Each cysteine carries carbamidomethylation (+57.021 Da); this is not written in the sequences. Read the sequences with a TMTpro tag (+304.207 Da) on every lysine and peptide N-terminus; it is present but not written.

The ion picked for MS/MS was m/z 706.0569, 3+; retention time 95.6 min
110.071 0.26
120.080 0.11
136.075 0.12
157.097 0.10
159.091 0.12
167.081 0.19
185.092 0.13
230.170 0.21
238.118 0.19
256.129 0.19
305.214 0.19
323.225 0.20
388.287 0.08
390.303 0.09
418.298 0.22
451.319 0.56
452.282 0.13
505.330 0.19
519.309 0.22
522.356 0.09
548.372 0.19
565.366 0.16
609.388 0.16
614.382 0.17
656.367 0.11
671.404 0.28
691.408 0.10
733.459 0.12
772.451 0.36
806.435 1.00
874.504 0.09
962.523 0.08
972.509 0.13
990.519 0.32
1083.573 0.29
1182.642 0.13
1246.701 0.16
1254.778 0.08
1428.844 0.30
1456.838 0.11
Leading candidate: LSWDPSPSAVTGYK
How sure: confident
Mods: only the fixed ones
Elemental formula: C85[13C]14H152N18[15N]4O28
Calculated monoisotopic mass: 2115.1498 Da
Error: -0.4 ppm
Share of listed intensity explained: 60%
Bonds covered: 9 of 13
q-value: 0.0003
Source protein: Collagen alpha-1(XII) chain (Col12a1, Q60847)
Residues: 352-365
Residues whose order the peaks leave open: P5-S6, P7-V10
Annotation:
mz,ion
136.075,imm Y
157.097,int PS-CO
159.091,imm W
167.081,int PS-H2O
185.092,int PS
238.118,int PSA-H2O
256.129,int PSA
305.214,tag ion
390.303,a(1)
418.298,b(1)
451.319,y(1)
505.330,b(2)
614.382,y(2)
671.404,y(3)
691.408,b(3)
772.451,y(4)
806.435,b(4)
962.523,a(6)
972.509,b(6)-H2O
990.519,b(6)

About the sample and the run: The sample was obtained from Mus musculus. Proteolysis was carried out with trypsin. Mass spectrometer: Orbitrap Fusion Lumos.